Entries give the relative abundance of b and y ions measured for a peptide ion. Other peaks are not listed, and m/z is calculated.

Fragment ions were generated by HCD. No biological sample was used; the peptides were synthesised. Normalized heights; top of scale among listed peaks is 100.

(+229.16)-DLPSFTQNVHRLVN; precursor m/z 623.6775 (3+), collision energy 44
133.061=10 y_1
319.690=2 y_5^2+
345.197=100 b_1
458.281=98 b_2
501.314=8 y_4
555.334=14 b_3
638.373=13 y_5
642.366=65 b_4
737.442=6 y_6
789.434=12 b_5
851.485=6 y_7
890.482=3 b_6
979.543=2 y_8
1018.541=1 b_7

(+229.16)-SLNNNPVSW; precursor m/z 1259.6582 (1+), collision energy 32
292.129=3 y_2
317.202=12 b_1
430.286=12 b_2
488.250=7 y_4
544.329=21 b_3
658.372=33 b_4
772.415=100 b_5
869.468=21 b_6
968.536=34 b_7
1055.568=24 b_8

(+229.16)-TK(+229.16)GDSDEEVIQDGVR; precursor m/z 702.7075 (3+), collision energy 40
175.119=50 y_1
274.187=2 y_2
331.209=100 y_3
344.742=3 b_2^2+
430.766=42 b_4^2+
446.236=6 y_4
458.248=2 y_8^2+
531.795=42 b_6^2+
574.294=10 y_5
596.317=28 b_7^2+
660.838=68 b_8^2+
687.378=11 y_6
710.372=21 b_9^2+
766.914=3 b_10^2+
786.447=11 y_7
860.524=2 b_4
888.457=6 b_12^2+
915.489=6 y_8
1044.532=13 y_9
1062.583=5 b_6
1246.591=15 y_11
1320.668=6 b_8
1361.618=2 y_12
1418.639=4 y_13

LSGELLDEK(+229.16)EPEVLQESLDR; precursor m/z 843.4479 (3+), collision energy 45
175.119=100 y_1
201.123=33 b_2
258.145=8 b_3
290.146=8 y_2
387.187=23 b_4
403.230=6 y_3
490.262=32 y_4
500.271=4 b_5
619.305=12 y_5
747.363=16 y_6
785.414=2 b_12^2+
836.459=3 y_12^2+
860.447=21 y_7
900.981=2 y_13^2+
955.520=2 b_15^2+
958.494=8 y_14^2+
959.516=19 y_8
1071.578=5 y_16^2+
1088.558=7 y_9
1185.611=36 y_10
1314.654=3 y_11

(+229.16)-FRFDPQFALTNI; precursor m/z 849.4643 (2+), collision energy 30
132.102=1 y_1
246.145=16 y_2
347.193=13 y_3
460.277=3 y_4
510.777=10 b_6^2+
531.314=1 y_5
533.340=3 b_2
584.311=24 b_7^2+
619.830=65 b_8^2+
676.372=70 b_9^2+
678.382=2 y_6
680.408=1 b_3
726.896=51 b_10^2+
783.917=45 b_11^2+
795.435=100 b_4
903.493=19 y_8
1020.546=6 b_6
1167.615=4 b_7
1238.652=10 b_8
1351.736=10 b_9
1452.784=3 b_10

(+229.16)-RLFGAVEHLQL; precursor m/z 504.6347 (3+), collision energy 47
132.102=14 y_1
193.639=5 b_1^2+
250.181=1 b_2^2+
260.160=3 y_2
323.716=2 b_3^2+
352.226=11 b_4^2+
373.245=2 y_3
386.271=11 b_1
387.745=54 b_5^2+
437.279=52 b_6^2+
499.355=2 b_2
501.800=100 b_7^2+
570.330=6 b_8^2+
646.424=2 b_3
703.445=9 b_4
774.482=33 b_5
873.551=17 b_6
1002.593=25 b_7

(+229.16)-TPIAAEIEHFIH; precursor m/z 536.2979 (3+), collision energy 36
156.077=92 y_1
269.161=21 y_2
277.148=17 y_4^2+
331.218=73 b_1
341.669=4 y_5^2+
398.211=25 y_6^2+
416.229=24 y_3
428.271=7 b_2
462.732=4 y_7^2+
498.251=7 y_8^2+
533.769=1 y_9^2+
541.355=84 b_3
553.288=27 y_4
596.332=24 b_9^2+
612.392=100 b_4
669.866=10 b_10^2+
682.331=21 y_5
683.429=49 b_5
726.408=4 b_11^2+
795.415=14 y_6
812.472=64 b_6
924.457=7 y_7
925.556=4 b_7
995.495=7 y_8
1054.598=15 b_8
1066.532=4 y_9

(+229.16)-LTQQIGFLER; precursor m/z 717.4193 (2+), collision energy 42
175.119=100 y_1
304.162=9 y_2
343.254=48 b_1
417.246=9 y_3
444.302=30 b_2
546.296=2 y_9^2+
564.314=6 y_4
572.361=38 b_3
621.336=21 y_5
700.419=59 b_4
734.420=14 y_6
813.503=14 b_5
862.478=8 y_7
870.525=37 b_6
990.537=9 y_8
1017.593=8 b_7
1091.584=19 y_9
1130.677=1 b_8
1259.720=6 b_9

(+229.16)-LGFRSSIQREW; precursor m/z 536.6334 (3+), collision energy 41
205.097=40 y_1
334.140=2 y_2
343.254=41 b_1
352.226=54 b_4^2+
395.742=9 b_5^2+
400.276=100 b_2
439.258=47 b_6^2+
490.241=21 y_3
495.800=55 b_7^2+
531.278=8 y_8^2+
547.344=54 b_3
559.830=63 b_8^2+
604.812=2 y_9^2+
618.299=49 y_4
637.880=2 b_9^2+
731.383=24 y_5
818.416=26 y_6
905.448=33 y_7
990.593=2 b_7
1118.652=3 b_8

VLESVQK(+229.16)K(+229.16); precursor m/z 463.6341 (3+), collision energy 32
213.160=15 b_2
367.270=12 y_2^2+
376.276=20 y_1
431.300=26 y_3^2+
480.834=12 y_4^2+
524.350=51 y_5^2+
588.871=100 y_6^2+
645.413=27 y_7^2+